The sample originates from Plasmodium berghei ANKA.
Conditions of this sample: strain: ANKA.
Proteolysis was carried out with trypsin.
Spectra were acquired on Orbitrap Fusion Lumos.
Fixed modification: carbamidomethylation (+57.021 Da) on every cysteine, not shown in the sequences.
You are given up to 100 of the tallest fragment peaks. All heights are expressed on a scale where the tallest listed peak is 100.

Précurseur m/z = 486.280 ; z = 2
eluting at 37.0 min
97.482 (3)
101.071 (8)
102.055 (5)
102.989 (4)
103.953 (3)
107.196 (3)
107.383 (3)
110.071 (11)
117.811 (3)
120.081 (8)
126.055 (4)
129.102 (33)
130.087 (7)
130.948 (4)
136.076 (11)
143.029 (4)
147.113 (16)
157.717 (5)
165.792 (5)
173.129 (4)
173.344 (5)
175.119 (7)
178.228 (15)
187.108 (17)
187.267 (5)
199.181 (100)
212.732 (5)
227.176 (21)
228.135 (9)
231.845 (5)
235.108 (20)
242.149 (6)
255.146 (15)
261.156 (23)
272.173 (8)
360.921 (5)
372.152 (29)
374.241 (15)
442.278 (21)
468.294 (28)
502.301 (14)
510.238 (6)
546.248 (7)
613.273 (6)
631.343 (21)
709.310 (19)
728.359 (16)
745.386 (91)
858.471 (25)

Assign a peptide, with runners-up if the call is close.
LLNEQLNK
Confidence: confident, 99%

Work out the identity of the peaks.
{"147.113": "y1", "261.156": "y2", "374.241": "y3", "502.301": "y4", "631.343": "y5", "745.386": "y6", "858.471": "y7", "227.176": "b2", "129.102": "y1-H2O", "130.087": "y1-NH3", "728.359": "y6-NH3", "199.181": "a2", "228.135": "int(LN)", "242.149": "int(QL)", "372.152": "int(NEQ)", "101.071": "imm Q", "102.055": "imm E"}

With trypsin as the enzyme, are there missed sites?
No, none.

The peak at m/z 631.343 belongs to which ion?
The annotation at m/z 631.343 is y5, which stands for the last 5 residues (EQLNK), charge 1+.